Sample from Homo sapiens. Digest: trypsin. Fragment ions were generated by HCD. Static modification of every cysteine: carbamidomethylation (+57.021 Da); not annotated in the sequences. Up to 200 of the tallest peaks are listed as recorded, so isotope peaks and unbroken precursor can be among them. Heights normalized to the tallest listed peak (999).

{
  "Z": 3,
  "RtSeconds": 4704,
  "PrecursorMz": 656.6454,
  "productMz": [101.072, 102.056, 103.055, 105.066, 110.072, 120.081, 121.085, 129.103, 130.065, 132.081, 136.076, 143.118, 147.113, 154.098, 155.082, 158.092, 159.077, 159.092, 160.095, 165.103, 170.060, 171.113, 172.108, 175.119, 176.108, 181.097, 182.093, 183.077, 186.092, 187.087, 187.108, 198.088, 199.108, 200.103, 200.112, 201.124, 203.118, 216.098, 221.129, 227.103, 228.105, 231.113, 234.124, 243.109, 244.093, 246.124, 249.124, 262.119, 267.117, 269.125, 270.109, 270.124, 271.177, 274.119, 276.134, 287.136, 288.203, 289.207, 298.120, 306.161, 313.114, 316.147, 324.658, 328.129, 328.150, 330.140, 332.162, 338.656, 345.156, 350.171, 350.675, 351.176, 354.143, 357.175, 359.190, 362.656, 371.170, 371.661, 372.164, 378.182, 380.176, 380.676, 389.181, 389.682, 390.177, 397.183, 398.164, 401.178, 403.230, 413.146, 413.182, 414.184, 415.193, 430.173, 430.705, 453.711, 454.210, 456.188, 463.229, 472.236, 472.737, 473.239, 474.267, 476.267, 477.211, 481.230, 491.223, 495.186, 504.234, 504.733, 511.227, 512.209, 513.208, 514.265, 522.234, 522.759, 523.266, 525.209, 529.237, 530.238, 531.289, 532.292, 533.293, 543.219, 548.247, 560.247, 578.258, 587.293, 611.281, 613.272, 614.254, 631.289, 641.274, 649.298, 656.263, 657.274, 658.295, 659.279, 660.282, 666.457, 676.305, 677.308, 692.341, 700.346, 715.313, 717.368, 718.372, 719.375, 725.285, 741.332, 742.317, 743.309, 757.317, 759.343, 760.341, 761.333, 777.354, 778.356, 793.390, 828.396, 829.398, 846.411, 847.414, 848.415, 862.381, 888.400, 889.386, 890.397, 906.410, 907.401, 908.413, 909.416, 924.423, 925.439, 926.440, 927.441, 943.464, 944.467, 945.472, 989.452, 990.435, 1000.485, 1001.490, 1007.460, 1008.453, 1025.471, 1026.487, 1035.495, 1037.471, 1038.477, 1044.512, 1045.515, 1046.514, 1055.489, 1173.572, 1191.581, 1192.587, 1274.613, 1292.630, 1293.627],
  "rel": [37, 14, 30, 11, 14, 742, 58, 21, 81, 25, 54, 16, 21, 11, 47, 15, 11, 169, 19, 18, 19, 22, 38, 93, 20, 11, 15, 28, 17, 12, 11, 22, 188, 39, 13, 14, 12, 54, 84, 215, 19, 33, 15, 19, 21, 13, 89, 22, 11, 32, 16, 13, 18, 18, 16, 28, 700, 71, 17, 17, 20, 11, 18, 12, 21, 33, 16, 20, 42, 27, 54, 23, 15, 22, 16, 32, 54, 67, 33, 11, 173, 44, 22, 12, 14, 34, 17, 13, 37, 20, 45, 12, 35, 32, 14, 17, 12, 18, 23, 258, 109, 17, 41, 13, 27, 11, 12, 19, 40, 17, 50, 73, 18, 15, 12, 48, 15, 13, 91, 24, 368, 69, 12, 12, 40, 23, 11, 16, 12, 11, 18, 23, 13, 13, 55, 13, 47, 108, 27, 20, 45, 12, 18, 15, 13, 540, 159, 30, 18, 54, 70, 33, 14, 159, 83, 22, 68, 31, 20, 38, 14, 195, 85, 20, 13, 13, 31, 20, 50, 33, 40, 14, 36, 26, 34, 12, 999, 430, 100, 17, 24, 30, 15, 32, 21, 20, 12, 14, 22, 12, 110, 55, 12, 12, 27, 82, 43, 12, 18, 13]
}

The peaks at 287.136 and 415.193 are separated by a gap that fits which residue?
The spacing of 128.057 matches glutamine (Q), whose residue mass is 128.059.

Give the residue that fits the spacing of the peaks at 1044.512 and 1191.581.
The peaks are 147.069 apart, matching phenylalanine (F) with residue mass 147.068.

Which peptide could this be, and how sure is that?
  QASQNFTFTPEWGADLR: 0.99

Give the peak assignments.
943.464 = y8, 120.081 = imm(F), 288.203 = y2, 717.368 = y6, 944.467 = y8 iso1, 531.289 = y5, 472.236 = y8 2+, 227.103 = int PE, 846.411 = y7, 199.108 = int TP, 159.092 = imm(W), 759.343 = b7-H2O, 718.372 = y6 iso1, 1044.512 = y9, 472.737 = y8 2+ iso1, 659.279 = b6-NH3, 945.472 = y8 iso2, 175.119 = y1, 529.237 = b5, 249.124 = int FT, 847.414 = y7 iso1, 221.129 = int FT-CO, 760.341 = b7-H2O iso1, 1191.581 = y10, 512.209 = b5-NH3, 289.207 = y2 iso1, 532.292 = y5 iso1, 777.354 = b7, 121.085 = imm(F) iso1, 1045.515 = y9 iso1, 216.098 = int SQ, 350.675 = y6-NH3 2+, 511.227 = b5-H2O, 906.410 = b8-H2O, 522.759 = y9 2+, 658.295 = b6-H2O, 676.305 = b6, 413.182 = int PEW, 1192.587 = y10 iso1, 474.267 = y4, 200.103 = b2, 172.108 = a2, 828.396 = y7-H2O, 101.072 = a1, 403.230 = y3, 924.423 = b8, 415.193 = b4, 397.183 = b4-H2O, 926.440 = y8-NH3, 231.113 = int FT-H2O, 330.140 = int SQN, 907.401 = b8-NH3, 430.173 = int WGAD, 269.125 = b3-H2O, 1007.460 = b9-H2O, 778.356 = b7 iso1, 719.375 = y6 iso2, 183.077 = b2-NH3, 287.136 = b3, 660.282 = b6-NH3 iso1, 1173.572 = y10-H2O, 350.171 = int TFT, 477.211 = int SQNF, 530.238 = b5 iso1, 351.176 = y6-NH3 2+ iso1, 463.229 = y8-H2O 2+, 198.088 = int SQ-H2O, 262.119 = int NF, 171.113 = int TP-CO, 357.175 = int GADL, 328.150 = int TPE, 244.093 = int GAD, 848.415 = y7 iso2, 1025.471 = b9, 160.095 = imm(W) iso1, 243.109 = int QN, 228.105 = int PE iso1, 513.208 = b5-NH3 iso1, 1292.630 = y11, 271.177 = y2-NH3, 398.164 = b4-NH3, 473.239 = y8 2+ iso2, 587.293 = y10-H2O 2+, 332.162 = int TFT-H2O, 270.109 = b3-NH3, 359.190 = y6 2+, 158.092 = y1-NH3, 182.093 = b2-H2O, 700.346 = y6-NH3, 234.124 = int NF-CO, 523.266 = y9 2+ iso1, 514.265 = y5-NH3, 829.398 = y7-H2O iso1, 102.056 = imm(E), 390.177 = int QNF, 1293.627 = y11 iso1, 200.112 = int TP iso1, 401.178 = int ASQN, 533.293 = y5 iso2, 414.184 = int PEW iso1, 677.308 = b6 iso1, 1046.514 = y9 iso2, 927.441 = y8-NH3 iso1, 1274.613 = y11-H2O, 491.223 = int QNFT, 181.097 = int TP-H2O, 159.077 = int AS